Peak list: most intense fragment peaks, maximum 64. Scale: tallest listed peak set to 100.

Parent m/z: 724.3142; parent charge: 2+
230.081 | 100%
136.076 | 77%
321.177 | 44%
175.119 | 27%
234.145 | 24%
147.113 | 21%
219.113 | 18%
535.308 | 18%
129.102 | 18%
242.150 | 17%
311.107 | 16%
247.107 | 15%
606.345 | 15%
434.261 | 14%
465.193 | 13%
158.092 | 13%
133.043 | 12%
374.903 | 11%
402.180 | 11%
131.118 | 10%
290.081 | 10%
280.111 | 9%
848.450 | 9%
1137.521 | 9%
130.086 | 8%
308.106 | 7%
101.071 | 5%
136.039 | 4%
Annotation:
mz,ion
136.076,Imm-Y
321.177,y3
234.145,y2
147.113,y1
535.308,y5
129.102,y1-H2O
311.107,b2
247.107,b2-CH4SO
606.345,y6
434.261,y4
133.043,Imm-C(cam)
290.081,int C[Carbamidomethyl]E
848.450,y8
1137.521,y10
130.086,y1-NH3
101.071,Imm-Q
Possible identities:
- YM[Oxidation]C[Carbamidomethyl]ENQATISSK - confident
Elemental formula: C58H94N16O23S2; Calculated mass: 1446.6119 Da; Share of listed intensity explained: 56%; Cleavages seen: 8 of 11; Species: Rattus norvegicus

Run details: This one is from Rattus norvegicus. Sample conditions: method: nanoLC-MS/MS, data-dependent acquisition, label-free. Digestion was done with trypsin.